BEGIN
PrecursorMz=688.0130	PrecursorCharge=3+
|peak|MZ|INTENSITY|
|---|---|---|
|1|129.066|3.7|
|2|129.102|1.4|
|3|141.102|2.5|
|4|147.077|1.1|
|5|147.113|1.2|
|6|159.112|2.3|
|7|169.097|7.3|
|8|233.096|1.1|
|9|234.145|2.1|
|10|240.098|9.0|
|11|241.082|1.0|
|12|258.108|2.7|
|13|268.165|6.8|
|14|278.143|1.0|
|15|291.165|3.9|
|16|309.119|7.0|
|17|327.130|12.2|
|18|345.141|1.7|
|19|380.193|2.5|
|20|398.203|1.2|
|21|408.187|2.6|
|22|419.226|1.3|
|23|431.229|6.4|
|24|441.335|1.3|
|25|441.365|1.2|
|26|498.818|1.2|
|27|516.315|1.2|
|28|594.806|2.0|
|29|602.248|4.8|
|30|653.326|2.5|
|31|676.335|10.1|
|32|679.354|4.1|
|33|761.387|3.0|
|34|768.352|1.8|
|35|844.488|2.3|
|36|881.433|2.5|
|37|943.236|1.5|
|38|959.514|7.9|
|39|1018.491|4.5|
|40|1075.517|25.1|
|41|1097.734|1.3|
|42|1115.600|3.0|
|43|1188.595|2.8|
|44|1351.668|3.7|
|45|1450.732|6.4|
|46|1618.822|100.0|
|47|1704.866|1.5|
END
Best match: EQSVPAVYLGHIDSFQGSK 99%
Modified residues: none; Chemical formula: C92H140N24O30; Monoisotopic mass: 2061.0167 Da; Bonds covered: 16 of 18; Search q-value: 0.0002; Neutral mass: 2061.017 Da
Explained peaks:
- y1+, 147.11
- y2+, 234.15
- y3+, 291.17
- y4+, 419.23
- y6+, 653.33
- y7+, 768.35
- y8+, 881.43
- y9+, 1018.49
- y10+, 1075.52
- y11+, 1188.60
- y11++, 594.81
- y12+, 1351.67
- y12++, 676.34
- y13+, 1450.73
- y14++, 761.39
- y15+, 1618.82
- b2+, 258.11
- b3+, 345.14
- y1-H2O+, 129.10
- b2-H2O+, 240.10
- b2-NH3+, 241.08
- b3-H2O+, 327.13
- internal PA-CO, 141.10
- internal PA, 169.10
- internal VPA, 268.17
- internal PAVY, 431.23

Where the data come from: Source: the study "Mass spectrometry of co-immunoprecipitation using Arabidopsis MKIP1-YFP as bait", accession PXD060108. organism=Arabidopsis thaliana. Sample conditions: strain: Col-0; extract: anti-YFP co-immunoprecipitate. Peptides were produced with trypsin as the protease. The instrument in this experiment was Q Exactive. Fragment peaks have been charge-reduced to 1+ wherever their charge could be determined.